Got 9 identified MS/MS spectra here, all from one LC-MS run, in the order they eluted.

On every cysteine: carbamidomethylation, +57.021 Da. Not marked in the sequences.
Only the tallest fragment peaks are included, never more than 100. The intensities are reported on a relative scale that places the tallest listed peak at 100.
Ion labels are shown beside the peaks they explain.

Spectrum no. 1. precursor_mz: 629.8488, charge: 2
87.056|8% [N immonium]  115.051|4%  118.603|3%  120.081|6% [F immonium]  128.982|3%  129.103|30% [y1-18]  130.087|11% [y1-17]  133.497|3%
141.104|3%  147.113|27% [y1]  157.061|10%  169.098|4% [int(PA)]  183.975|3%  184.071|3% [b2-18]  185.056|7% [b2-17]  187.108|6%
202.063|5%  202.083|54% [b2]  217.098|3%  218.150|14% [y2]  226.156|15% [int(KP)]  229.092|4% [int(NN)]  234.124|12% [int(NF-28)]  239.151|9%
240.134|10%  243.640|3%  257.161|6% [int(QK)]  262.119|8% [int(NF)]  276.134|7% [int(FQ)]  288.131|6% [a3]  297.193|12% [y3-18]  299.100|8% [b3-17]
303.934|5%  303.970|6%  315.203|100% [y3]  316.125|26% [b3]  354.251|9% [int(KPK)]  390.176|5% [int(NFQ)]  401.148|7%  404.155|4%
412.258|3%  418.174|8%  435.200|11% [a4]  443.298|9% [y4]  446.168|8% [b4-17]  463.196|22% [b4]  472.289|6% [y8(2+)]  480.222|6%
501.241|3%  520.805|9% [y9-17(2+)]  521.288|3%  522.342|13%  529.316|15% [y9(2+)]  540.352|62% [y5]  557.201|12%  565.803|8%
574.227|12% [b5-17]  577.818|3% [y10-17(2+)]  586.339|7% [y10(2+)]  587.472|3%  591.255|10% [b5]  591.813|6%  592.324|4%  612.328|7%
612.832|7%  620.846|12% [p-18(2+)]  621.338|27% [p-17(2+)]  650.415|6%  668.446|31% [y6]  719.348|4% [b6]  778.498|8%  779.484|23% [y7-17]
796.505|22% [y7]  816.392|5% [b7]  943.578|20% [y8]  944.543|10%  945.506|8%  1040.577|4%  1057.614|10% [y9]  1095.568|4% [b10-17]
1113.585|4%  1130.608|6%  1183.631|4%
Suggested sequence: SNNFQKPKPAK (0.99)
Molecular formula: C56H91N17O16

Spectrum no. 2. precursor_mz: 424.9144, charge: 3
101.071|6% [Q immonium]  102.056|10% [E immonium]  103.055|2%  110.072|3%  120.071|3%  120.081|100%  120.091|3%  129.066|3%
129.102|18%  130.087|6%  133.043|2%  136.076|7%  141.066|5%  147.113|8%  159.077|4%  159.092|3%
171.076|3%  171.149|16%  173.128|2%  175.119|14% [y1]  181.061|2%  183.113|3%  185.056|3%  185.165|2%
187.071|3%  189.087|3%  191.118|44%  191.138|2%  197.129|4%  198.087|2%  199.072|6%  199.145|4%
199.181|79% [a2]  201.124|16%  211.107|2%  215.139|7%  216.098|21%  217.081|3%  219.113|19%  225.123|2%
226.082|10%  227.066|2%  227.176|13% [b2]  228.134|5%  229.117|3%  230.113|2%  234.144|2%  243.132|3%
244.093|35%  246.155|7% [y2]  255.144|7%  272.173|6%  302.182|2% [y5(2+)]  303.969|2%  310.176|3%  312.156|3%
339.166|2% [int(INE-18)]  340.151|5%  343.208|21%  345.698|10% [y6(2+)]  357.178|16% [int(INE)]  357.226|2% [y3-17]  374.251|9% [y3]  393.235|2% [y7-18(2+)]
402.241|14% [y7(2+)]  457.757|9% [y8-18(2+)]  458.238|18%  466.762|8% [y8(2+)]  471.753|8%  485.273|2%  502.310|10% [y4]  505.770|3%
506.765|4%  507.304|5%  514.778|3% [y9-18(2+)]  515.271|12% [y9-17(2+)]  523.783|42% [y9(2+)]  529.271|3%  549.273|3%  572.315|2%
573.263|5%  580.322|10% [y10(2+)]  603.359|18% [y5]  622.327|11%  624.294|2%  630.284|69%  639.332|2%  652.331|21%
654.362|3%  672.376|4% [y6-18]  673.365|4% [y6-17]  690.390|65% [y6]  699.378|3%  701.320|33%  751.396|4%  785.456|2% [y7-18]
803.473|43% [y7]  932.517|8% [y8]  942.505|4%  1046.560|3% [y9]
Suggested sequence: LINELSTQKAR (0.99)
Molecular formula: C54H97N17O18

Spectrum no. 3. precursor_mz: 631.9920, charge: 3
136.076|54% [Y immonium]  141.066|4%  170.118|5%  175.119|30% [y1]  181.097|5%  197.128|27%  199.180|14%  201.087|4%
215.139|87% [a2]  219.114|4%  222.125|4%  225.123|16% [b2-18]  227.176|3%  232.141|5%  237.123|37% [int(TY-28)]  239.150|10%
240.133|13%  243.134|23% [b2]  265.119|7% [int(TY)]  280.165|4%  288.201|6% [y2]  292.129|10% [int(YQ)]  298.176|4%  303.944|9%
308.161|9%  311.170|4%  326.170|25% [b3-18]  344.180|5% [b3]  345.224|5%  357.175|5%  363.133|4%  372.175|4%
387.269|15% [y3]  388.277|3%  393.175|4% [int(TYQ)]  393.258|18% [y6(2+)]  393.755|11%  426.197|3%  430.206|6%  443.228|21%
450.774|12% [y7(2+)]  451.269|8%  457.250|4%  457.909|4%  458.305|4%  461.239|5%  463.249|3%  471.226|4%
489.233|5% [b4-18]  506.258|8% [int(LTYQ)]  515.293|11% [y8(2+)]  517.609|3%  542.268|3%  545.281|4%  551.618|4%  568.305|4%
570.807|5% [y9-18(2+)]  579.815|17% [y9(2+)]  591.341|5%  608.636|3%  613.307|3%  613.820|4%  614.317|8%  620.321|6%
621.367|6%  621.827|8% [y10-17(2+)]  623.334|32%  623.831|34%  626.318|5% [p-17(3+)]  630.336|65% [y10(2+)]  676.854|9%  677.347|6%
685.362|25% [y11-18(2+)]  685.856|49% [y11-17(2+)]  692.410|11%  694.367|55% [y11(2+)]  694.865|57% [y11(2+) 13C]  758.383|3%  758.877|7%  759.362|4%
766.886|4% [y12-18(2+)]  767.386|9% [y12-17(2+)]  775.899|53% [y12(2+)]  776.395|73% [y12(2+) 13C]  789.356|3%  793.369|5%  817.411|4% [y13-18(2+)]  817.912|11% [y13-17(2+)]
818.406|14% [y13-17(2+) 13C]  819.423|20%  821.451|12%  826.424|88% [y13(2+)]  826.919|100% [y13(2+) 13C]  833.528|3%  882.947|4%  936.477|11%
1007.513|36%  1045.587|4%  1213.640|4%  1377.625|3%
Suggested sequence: ELTYQTEEDRKNVLR (0.99)
Molecular formula: C80H132N24O29

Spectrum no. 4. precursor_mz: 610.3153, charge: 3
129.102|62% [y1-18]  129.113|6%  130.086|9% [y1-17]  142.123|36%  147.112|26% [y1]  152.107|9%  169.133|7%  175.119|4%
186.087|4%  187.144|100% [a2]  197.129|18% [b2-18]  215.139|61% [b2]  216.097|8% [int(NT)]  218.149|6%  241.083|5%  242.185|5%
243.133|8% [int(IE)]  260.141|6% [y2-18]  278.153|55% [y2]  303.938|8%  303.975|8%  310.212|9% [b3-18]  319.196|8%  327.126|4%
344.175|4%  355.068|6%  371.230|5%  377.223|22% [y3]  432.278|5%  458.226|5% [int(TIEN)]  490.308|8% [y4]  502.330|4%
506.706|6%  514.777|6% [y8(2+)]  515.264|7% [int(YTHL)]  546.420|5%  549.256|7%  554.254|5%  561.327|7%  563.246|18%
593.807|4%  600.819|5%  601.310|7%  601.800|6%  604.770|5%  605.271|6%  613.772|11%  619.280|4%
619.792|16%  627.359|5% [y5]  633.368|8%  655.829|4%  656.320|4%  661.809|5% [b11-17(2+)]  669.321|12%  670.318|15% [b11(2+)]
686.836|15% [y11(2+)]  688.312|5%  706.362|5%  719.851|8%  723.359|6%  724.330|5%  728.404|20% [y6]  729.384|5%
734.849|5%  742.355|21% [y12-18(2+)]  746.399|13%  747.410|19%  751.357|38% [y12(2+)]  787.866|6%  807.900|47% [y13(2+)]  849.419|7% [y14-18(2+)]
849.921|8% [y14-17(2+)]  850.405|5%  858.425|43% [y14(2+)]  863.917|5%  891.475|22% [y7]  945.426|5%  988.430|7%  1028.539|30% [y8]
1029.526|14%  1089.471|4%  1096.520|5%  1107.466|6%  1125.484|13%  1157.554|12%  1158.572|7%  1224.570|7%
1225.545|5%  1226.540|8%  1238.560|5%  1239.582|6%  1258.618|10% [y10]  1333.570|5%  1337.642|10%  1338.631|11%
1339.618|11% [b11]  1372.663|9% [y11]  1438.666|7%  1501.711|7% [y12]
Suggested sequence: ITIENTEHYTHLVMK (0.99)
Molecular formula: C81H129N21O25S

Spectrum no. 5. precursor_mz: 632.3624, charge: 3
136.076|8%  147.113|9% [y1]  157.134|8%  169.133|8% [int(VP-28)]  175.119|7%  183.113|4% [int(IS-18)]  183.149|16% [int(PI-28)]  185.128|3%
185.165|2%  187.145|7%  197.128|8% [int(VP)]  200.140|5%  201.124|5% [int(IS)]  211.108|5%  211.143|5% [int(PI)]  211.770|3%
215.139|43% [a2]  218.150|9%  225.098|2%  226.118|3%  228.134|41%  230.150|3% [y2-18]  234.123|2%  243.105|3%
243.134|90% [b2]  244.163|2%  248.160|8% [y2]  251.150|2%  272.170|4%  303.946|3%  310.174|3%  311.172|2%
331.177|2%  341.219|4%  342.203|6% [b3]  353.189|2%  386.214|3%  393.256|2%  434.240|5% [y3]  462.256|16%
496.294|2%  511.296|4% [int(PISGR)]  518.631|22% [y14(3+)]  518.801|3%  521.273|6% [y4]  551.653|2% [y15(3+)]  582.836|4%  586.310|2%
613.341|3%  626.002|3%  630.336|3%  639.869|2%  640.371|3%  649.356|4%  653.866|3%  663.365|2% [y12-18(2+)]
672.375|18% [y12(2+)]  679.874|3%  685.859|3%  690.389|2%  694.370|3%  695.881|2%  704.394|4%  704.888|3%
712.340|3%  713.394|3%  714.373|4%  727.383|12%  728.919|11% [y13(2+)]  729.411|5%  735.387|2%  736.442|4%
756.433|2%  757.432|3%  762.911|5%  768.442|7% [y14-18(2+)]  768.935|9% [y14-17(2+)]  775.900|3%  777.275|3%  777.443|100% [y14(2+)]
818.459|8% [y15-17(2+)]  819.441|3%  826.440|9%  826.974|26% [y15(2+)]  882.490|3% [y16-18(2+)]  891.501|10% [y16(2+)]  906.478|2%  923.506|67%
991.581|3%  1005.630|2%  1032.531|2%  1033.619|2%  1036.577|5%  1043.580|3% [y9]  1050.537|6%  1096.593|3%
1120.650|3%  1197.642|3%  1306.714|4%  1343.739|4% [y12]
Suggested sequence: IEVPISGRPKPSISWTK (0.98)
Molecular formula: C87H143N23O24

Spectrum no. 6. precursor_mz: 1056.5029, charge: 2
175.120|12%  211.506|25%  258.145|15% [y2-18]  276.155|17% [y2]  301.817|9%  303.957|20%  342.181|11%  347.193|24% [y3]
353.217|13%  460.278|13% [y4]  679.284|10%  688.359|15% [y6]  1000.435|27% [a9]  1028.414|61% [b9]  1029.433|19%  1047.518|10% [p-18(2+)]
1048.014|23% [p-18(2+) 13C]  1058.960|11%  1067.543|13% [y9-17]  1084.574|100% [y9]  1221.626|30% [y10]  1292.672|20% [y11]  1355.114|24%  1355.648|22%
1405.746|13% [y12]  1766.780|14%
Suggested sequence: MSAEQCLAHPWLNNLAEK (0.90)
Molecular formula: C91H142N26O28S2

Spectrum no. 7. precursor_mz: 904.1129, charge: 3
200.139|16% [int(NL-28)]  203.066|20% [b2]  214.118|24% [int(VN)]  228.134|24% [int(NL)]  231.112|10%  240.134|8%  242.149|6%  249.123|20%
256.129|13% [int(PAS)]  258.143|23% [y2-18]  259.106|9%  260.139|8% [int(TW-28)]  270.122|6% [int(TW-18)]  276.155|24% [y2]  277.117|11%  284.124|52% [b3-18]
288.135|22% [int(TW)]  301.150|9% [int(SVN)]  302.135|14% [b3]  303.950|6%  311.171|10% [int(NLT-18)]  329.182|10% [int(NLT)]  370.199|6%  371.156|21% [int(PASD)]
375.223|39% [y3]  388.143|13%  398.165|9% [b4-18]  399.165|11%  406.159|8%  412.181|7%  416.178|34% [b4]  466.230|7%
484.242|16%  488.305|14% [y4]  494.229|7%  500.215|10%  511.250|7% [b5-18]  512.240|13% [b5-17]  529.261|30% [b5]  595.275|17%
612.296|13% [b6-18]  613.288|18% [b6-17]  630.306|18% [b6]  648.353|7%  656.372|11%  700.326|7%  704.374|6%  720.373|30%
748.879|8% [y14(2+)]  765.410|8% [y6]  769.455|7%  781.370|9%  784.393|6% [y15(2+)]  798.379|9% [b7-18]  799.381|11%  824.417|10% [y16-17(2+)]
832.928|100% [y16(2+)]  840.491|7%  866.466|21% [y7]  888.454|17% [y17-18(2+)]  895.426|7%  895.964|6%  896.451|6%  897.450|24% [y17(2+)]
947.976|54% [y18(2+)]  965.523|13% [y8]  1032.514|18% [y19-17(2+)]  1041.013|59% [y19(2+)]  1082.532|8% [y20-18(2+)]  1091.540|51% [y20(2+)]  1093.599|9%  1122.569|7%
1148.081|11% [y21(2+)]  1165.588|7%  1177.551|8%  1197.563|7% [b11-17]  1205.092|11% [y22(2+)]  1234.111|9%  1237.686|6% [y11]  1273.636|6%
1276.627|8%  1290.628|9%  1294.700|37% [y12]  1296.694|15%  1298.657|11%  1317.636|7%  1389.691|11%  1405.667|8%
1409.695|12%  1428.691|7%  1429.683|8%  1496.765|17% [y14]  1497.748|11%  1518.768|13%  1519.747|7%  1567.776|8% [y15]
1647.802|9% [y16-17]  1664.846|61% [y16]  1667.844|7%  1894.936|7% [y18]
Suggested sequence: DSVNLTWTEPASDGGSKVTNYIVEK (0.99)
Molecular formula: C118H184N30O43
Probably mixed in: EFEMSNLQSKIEDEQALGM[+15.9949]QLQK (3+), giving 277.117 -> b2, 406.159 -> b3, 720.373 -> y6, 1276.627 -> y11, 1405.667 -> y12

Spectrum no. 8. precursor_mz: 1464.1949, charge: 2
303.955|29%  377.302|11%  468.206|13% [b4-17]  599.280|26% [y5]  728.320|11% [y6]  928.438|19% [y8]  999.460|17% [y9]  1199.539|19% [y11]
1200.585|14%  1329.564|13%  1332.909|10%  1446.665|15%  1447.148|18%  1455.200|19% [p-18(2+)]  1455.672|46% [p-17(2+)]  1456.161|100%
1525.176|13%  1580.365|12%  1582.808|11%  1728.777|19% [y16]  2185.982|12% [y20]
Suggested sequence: QIDQEKSELQASLEEAEASLEHEEGK (0.90)
Molecular formula: C121H195N33O51

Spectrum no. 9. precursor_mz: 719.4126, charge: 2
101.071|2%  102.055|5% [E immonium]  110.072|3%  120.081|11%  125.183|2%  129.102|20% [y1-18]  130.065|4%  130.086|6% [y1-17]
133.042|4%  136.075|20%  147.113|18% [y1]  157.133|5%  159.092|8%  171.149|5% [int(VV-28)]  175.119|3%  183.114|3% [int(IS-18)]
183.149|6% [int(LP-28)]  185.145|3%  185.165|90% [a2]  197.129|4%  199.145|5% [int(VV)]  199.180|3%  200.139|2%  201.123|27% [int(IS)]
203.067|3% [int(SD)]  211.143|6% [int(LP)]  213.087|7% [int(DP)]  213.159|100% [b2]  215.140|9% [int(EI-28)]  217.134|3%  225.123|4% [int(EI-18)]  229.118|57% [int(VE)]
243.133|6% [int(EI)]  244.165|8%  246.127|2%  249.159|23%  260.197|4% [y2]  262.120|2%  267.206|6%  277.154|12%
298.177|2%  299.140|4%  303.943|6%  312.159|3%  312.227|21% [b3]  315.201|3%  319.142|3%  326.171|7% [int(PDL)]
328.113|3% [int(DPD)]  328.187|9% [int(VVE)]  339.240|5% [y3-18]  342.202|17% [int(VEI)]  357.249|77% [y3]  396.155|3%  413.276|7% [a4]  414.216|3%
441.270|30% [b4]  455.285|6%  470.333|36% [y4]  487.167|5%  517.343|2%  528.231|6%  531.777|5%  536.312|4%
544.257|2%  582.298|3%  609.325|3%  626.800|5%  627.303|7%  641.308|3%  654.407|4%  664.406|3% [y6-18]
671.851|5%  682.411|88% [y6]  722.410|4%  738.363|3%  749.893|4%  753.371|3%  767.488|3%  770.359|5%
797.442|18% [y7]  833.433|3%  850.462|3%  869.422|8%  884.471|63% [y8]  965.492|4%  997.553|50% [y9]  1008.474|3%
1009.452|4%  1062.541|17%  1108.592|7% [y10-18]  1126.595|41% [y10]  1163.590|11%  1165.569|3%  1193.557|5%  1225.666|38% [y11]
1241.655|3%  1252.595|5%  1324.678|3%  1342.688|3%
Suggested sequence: LVVEISDPDLPLK (0.99)
Molecular formula: C66H112N14O21
Probably mixed in: YITPDQLADLYK (2+), giving 277.154 -> b2, 609.325 -> y5, 722.410 -> y6, 850.462 -> y7, 965.492 -> y8, 1062.541 -> y9, 1163.590 -> y10

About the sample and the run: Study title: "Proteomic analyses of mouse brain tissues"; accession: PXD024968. Taxon: Mus musculus. The sample was digested using trypsin. Measured on Q Exactive HF (HCD).